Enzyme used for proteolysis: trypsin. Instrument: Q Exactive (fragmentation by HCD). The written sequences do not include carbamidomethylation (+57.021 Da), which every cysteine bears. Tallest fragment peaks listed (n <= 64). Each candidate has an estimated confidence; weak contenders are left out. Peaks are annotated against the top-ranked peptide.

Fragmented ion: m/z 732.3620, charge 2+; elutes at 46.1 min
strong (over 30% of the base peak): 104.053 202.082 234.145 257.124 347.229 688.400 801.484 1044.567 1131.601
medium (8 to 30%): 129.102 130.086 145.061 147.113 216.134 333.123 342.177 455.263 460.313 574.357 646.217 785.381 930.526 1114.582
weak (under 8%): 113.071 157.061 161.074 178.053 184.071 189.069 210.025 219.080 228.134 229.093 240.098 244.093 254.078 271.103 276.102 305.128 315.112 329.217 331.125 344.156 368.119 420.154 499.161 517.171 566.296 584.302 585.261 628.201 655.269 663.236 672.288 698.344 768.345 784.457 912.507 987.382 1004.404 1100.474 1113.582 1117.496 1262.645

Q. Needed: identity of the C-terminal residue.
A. K, lysine.

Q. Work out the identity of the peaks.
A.
* 147.113 = y1 +K
* 234.145 = y2 +S
* 347.229 = y3 +I
* 460.313 = y4 +I
* 574.357 = y5 +N
* 688.400 = y6 +N
* 801.484 = y7 +L
* 930.526 = y8 +E
* 1044.567 = y9 +N
* 1131.601 = y10 +S
* 1262.645 = y11 +M
* 145.061 = b2 +SG
* 202.082 = b3 +G
* 333.123 = b4 +M
* 420.154 = b5 +S
* 663.236 = b7 +NE
* 1004.404 = b10 +LNN
* 1117.496 = b11 +I
* 129.102 = y1-H2O
* 130.086 = y1-NH3
* 216.134 = y2-H2O
* 329.217 = y3-H2O
* 784.457 = y7-NH3
* 912.507 = y8-H2O
* 1113.582 = y10-H2O
* 1114.582 = y10-NH3
* 184.071 = b3-H2O
* 315.112 = b4-H2O
* 517.171 = b6-NH3
* 646.217 = b7-NH3
* 987.382 = b10-NH3
* 1100.474 = b11-NH3
* 305.128 = a4
* 161.074 = internal GM-CO
* 189.069 = internal GM
* 219.080 = internal MS
* 228.134 = internal LN
* 229.093 = internal NN
* 244.093 = internal NE
* 276.102 = internal GMS
* 331.125 = internal SNE
* 342.177 = internal LNN
* 455.263 = internal LNNI
* 104.053 = Imm-M

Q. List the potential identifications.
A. SGGMSNELNNIISK
Probability correct: 0.99